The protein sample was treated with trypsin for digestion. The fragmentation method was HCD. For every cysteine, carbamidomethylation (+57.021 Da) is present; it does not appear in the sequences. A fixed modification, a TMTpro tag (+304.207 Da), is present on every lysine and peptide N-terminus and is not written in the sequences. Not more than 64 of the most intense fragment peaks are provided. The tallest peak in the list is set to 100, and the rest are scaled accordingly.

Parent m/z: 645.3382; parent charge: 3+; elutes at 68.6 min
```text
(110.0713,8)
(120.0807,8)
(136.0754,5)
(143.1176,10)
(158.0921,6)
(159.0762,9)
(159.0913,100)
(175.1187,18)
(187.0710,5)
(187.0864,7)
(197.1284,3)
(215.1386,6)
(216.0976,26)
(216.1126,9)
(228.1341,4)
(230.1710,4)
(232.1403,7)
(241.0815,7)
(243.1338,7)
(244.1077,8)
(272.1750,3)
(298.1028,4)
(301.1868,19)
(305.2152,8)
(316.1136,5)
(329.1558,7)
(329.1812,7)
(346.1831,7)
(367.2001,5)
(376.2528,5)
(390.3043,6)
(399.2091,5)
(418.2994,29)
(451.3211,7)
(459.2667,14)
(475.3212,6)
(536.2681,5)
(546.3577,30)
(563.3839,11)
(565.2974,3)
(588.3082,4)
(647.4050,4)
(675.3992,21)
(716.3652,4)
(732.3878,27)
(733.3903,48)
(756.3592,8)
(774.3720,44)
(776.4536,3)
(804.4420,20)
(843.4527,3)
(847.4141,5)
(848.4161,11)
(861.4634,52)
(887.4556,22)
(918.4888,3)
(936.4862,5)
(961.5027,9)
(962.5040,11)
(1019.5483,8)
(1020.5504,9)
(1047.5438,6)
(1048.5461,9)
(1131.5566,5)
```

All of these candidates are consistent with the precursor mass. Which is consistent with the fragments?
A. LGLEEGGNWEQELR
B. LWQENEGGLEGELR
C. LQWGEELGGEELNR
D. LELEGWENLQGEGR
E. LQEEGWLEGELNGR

Choice E (LQEEGWLEGELNGR). Matched b and y fragment ions: 3 for A, 3 for B, 7 for C, 3 for D and 13 for E.

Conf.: confident
Marked peaks:
159.0913: imm(W)
861.4634: b5
774.3720: y7
546.3577: b2
418.2994: b1
887.4556: y8
675.3992: b3
804.4420: b4
175.1187: y1
459.2667: y4
216.1126: internal GW-CO
159.0762: internal EG-CO
1020.5504: a6 13C
756.3592: y7-H2O
305.2152: tag ion
244.1077: internal GW
1019.5483: a6
243.1338: internal LE
232.1403: y2
329.1558: y3-NH3
346.1831: y3
158.0921: y1-NH3
390.3043: a1
1047.5438: b6
215.1386: internal LE-CO
316.1136: internal EEG
187.0710: internal EG
647.4050: a3
588.3082: y5
228.1341: internal LN
298.1028: internal EEG-H2O
843.4527: b5-H2O